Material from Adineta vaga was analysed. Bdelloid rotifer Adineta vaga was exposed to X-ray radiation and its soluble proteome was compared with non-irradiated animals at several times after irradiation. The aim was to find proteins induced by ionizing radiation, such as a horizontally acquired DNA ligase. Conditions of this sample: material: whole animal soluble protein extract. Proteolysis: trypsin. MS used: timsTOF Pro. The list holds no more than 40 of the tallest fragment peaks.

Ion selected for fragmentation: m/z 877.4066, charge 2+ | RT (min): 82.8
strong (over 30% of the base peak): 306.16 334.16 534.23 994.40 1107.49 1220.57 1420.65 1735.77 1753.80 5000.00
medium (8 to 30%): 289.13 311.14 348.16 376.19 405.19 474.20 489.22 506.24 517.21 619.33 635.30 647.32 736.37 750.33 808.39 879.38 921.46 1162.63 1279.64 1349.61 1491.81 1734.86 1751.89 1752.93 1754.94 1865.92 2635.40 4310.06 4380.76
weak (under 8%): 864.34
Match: WFAEIIDEDDFEPK (0.99)
Formula: C82H112N16O27
Calculated monoisotopic mass: 1752.7883 Da
Bonds covered: 8 of 13
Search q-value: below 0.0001
Measured neutral mass: 1752.799 Da
Order not fixed by the main ion series: W1-F2, D10-K14
Ions assigned: 306.16 a2, 334.16 b2, 348.16 FAE internal, 405.19 b3, 506.24 a4, 534.23 b4, 619.33 a5, 635.30 y5, 647.32 b5, 750.33 y6, 879.38 y7, 994.40 y8, 1107.49 y9, 1220.57 y10, 1349.61 y11, 1420.65 y12, 1753.80 parent